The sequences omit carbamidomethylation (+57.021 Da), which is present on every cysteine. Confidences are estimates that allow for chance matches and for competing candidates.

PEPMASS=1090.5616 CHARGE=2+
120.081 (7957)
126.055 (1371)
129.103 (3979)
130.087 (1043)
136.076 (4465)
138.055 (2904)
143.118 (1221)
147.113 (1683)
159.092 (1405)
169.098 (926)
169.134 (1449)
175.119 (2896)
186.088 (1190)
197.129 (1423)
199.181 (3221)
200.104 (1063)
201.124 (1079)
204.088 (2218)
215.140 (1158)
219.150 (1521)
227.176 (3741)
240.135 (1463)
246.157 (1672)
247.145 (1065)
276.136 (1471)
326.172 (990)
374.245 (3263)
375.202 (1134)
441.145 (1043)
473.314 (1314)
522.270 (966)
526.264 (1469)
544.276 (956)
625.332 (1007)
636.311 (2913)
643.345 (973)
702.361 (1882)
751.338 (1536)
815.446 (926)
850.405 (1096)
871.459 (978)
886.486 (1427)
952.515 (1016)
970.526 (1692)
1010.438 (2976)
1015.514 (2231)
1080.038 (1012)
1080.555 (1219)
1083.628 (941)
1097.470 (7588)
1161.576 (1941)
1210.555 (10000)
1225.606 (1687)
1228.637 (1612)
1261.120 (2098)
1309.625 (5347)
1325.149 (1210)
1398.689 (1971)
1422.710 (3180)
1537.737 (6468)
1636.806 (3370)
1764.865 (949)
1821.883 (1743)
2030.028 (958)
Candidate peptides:
- GSLTGGAVDLVLSCVDNFEAR 0.90
Elemental formula: C92H150N26O33S
Monoisotopic mass: 2179.0579 Da
Share of listed intensity explained: 55%
Backbone bonds with an ion: 16 of 20
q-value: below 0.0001
Neutral mass: 2179.109 Da
Residues the ladder does not order: G1-T4, G6-A7
Assignments: 120.081 is imm F, 175.119 is y1, 186.088 is int. GGA, 197.129 is int. LT-H2O, 201.124 is int. SL, 215.140 is int. LT, 240.135 is b3-H2O, 246.157 is y2, 375.202 is y3, 522.270 is y4, 526.264 is b7-H2O, 544.276 is b7, 625.332 is b8-H2O, 636.311 is y5, 643.345 is b8, 751.338 is y6, 850.405 is y7, 871.459 is b10, 952.515 is b11-H2O, 970.526 is b11, 1010.438 is y8, 1097.470 is y9, 1210.555 is y10, 1309.625 is y11, 1422.710 is y12, 1537.737 is y13, 1636.806 is y14, 1764.865 is y16, 1821.883 is y17

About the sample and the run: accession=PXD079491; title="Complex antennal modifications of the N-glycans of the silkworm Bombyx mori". Sample: Bombyx mori. Sample details: extract: HILIC glycopeptide enrichment, trypsin in-solution digest. Digested with trypsin. Fragmentation by HCD; spectra measured on Q Exactive HF.